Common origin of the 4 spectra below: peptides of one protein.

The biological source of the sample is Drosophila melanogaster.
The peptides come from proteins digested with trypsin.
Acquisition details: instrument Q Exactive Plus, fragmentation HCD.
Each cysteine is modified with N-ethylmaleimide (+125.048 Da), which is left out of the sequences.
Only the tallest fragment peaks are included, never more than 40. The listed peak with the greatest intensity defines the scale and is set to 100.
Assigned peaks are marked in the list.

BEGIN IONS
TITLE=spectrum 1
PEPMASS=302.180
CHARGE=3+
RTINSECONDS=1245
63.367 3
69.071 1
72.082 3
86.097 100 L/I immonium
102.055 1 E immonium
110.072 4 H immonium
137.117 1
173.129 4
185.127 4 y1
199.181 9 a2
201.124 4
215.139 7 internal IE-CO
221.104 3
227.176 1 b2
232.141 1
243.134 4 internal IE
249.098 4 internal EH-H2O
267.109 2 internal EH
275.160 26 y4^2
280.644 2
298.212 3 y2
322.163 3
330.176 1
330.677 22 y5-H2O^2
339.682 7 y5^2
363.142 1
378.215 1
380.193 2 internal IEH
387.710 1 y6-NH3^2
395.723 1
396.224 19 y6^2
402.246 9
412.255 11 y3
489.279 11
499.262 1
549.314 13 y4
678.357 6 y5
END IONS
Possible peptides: {"LIEHNIR(+10)": 0.99}

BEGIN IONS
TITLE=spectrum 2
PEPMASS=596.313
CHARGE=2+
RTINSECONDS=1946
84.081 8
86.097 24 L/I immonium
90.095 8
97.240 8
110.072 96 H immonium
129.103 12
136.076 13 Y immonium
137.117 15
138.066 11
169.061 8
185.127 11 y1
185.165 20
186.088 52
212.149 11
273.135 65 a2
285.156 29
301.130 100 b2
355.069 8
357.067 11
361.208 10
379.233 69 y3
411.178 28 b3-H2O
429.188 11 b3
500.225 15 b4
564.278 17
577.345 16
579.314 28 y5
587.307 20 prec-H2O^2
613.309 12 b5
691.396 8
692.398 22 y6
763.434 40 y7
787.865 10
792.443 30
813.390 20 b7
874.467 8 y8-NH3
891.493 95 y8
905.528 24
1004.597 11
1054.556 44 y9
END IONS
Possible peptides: {"HYQAIAEPPR(+10)": 0.99}

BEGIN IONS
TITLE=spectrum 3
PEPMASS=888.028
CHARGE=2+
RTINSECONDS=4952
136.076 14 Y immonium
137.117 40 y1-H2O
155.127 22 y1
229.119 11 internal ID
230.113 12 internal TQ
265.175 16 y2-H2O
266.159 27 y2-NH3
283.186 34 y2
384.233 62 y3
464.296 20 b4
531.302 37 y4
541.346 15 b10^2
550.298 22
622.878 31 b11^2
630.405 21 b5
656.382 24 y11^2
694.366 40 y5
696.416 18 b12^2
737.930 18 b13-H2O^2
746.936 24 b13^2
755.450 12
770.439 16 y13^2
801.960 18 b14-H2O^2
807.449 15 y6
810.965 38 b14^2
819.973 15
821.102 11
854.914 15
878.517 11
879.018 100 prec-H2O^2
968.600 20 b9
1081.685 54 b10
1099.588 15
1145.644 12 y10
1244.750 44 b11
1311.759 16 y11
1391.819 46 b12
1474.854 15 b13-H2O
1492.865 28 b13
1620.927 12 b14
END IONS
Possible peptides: {"VK(+8)IDR(+10)PAGIIYFTQK(+8)": 0.95, "K(+8)VIDR(+10)PAGIIYFTQK(+8)": 0.05}

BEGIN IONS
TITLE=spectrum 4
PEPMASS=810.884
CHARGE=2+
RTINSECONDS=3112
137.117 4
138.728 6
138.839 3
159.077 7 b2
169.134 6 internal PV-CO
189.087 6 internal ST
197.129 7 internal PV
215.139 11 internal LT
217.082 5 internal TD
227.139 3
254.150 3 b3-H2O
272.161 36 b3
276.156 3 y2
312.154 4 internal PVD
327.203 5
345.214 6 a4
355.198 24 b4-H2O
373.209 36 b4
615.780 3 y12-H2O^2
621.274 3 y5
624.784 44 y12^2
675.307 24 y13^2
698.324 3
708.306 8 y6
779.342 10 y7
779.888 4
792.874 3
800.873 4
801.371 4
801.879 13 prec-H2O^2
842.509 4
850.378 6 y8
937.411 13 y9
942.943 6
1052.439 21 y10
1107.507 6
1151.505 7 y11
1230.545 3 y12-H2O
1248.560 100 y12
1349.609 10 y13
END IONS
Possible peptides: {"TGLTPVDSAASTDEQ(deam)K": 0.99}

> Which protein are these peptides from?
GH11341p (Rpn5, Q9V3Z4).

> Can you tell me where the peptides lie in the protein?
HYQAIAEPPR (245-254), TGLTPVDSAASTDEQK (257-272), LIEHNIR (399-405), VKIDRPAGIIYFTQK (445-459).

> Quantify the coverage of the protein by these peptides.
48 out of 502 residues (10%).